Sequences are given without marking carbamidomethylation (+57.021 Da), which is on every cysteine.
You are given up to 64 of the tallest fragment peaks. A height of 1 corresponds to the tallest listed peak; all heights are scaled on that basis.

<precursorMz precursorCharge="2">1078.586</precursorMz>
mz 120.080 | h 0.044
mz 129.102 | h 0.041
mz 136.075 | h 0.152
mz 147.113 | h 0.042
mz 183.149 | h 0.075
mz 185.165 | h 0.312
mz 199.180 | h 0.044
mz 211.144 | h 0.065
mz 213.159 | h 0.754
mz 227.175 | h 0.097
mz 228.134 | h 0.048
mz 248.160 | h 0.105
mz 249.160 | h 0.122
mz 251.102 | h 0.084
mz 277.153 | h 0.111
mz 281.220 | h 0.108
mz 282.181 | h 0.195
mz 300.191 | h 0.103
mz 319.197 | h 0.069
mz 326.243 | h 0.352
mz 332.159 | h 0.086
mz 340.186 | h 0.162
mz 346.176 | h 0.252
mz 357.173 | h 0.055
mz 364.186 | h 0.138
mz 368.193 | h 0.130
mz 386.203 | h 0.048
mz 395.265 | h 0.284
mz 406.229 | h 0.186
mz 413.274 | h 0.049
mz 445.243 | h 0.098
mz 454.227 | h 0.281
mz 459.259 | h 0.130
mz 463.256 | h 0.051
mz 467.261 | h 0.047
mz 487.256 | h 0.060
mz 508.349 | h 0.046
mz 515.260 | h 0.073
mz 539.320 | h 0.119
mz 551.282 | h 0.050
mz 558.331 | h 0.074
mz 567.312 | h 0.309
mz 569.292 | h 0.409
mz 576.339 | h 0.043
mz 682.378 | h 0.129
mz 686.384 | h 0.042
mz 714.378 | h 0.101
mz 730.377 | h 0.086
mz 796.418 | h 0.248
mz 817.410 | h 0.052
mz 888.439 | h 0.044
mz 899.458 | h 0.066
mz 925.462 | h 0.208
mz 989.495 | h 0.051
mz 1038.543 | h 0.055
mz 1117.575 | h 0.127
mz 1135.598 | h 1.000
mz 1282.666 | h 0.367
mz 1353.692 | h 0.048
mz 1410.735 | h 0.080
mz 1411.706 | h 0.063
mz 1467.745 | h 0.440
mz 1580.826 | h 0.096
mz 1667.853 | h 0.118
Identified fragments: y(1) = 147.113, y(2) = 248.160, y(3) = 319.197, y(4) = 406.229, y(5) = 569.292, y(6) = 682.378, y(7) = 796.418, y(8) = 925.462, y(9) = 1038.543, y(10) = 1135.598, y(11) = 1282.666, y(12) = 1353.692, y(13) = 1410.735, y(14) = 1467.745, y(15) = 1580.826, y(16) = 1667.853, b(2) = 213.159, b(3) = 326.243, b(5) = 576.339, y(1)-H2O = 129.102, y(5)-H2O = 551.282, b(5)-H2O = 558.331, a(2) = 185.165, int(PI-CO) = 183.149, int(LL-CO) = 199.180, int(PI) = 211.144, int(LL) = 227.175, int(NI) = 228.134, int(LY-CO) = 249.160, int(YS) = 251.102, int(LY) = 277.153, int(PIE) = 340.186, int(LYS-H2O) = 346.176, int(LYS) = 364.186, int(PIEN) = 454.227, int(FPIE) = 487.256, int(PIENI) = 567.312, int(PIENIY) = 730.377, immonium F = 120.080, immonium Y = 136.075
Top candidate: VLLYSLGGAFPIENIYSATK
Estimated confidence: high
Explained intensity: 77% | Cleavages seen: 18 of 19 | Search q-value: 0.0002 | Observed mass: 2155.157 Da

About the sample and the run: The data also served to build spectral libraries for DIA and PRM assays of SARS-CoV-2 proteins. The digestion used trypsin. Recorded on Orbitrap Fusion Lumos.